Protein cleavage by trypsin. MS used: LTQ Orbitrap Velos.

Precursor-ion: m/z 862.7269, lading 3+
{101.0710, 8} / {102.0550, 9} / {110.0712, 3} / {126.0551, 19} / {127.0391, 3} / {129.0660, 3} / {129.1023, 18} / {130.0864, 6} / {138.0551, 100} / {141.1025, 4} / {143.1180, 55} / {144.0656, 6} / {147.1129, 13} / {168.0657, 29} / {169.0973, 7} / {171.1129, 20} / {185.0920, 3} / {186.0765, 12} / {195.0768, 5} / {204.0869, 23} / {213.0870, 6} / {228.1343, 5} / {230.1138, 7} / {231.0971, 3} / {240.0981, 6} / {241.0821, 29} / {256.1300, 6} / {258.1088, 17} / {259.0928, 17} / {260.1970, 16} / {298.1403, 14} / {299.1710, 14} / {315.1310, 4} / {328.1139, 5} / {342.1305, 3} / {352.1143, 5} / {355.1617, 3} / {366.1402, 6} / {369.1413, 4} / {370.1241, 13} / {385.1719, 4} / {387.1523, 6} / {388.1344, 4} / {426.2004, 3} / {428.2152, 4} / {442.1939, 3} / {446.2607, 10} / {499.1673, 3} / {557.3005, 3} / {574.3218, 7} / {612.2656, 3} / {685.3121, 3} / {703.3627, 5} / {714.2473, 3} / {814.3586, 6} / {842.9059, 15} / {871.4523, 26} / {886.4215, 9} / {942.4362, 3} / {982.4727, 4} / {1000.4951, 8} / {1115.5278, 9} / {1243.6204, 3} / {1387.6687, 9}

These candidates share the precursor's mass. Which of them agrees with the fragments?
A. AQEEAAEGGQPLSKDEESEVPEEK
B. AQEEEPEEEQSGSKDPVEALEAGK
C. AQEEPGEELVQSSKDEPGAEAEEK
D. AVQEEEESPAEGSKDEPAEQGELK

Choose D, AVQEEEESPAEGSKDEPAEQGELK.

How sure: 99%
Explained peaks: a2 (143.1180), y8 (871.4523), b2 (171.1129), y1-H2O (129.1023), int. AEG (258.1088), y2 (260.1970), y16^2+ (842.9059), b3 (299.1710), int. PAE (298.1403), int. EEE-H2O (370.1241), y1 (147.1129), y4 (446.2607), y10 (1115.5278), imm E (102.0550), y13 (1387.6687), y17^2+ (886.4215), imm Q (101.0710), y9 (1000.4951), y5 (574.3218), int. AEG-H2O (240.0981), y1-NH3 (130.0864), int. SPA (256.1300), int. QEE (387.1523), y6 (703.3627), int. ESPA (385.1719), b4 (428.2152), int. EEE (388.1344), int. EQG (315.1310), int. QEE-H2O (369.1413), int. PAEQGE (612.2656), int. PAEG (355.1617), int. PAEGS (442.1939), y18-NH3^2+ (942.4362), int. DEP (342.1305), int. PAEQ (426.2004), y11 (1243.6204)